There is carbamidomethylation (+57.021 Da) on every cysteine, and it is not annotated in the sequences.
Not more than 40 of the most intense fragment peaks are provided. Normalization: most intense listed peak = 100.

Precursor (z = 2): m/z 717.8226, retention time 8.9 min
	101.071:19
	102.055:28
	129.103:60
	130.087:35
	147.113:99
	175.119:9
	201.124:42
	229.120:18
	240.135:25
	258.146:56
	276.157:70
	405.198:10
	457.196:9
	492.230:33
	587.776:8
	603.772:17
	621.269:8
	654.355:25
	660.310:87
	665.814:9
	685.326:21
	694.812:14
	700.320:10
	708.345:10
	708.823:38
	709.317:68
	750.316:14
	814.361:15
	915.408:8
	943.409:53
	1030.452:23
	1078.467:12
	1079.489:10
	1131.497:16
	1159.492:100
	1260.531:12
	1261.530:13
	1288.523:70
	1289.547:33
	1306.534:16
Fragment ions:
| m/z | ion |
|---|---|
| 147.11 | y1 |
| 276.16 | y2 |
| 405.20 | y3 |
| 492.23 | y4 |
| 621.27 | y5 |
| 750.32 | y6 |
| 1078.47 | y9 |
| 603.77 | y10++ |
| 660.31 | y11++ |
| 229.12 | b2 |
| 685.33 | b6 |
| 814.36 | b7 |
| 943.41 | b8 |
| 1030.45 | b9 |
| 1159.49 | b10 |
| 1288.52 | b11 |
| 129.10 | y1-H2O |
| 130.09 | y1-NH3 |
| 258.15 | y2-H2O |
| 201.12 | a2 |
| 1131.50 | a10 |
| 1260.53 | a11 |
| 708.82 | prec-H2O++ |
| 709.32 | prec-NH3++ |
| 101.07 | Q immonium |
| 102.06 | E immonium |
| 1261.53 | a11 13C |
Hits:
1. DLQGRDEQ[+0.9840]SEEK, 99%
Elemental formula: C56H91N17O27
Calculated mass: 1433.6270 Da
Intensity explained: 85%
Bond coverage: 9 of 11
Protein match: Myosin-9 (Myh9, Q8VDD5)
Protein positions: 1572-1583
Observed mass: 1433.631 Da
Order taken from the database: G4-D6

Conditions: Organism: Mus musculus. Sample details: strain: C2C12; material: cells; treatment: lactate; dose: 50 mM; extract: anti-lactyl-lysine immunoprecipitation. Proteolysis was carried out with trypsin. Instrument used: Orbitrap Exploris 480. Fragmentation used: HCD.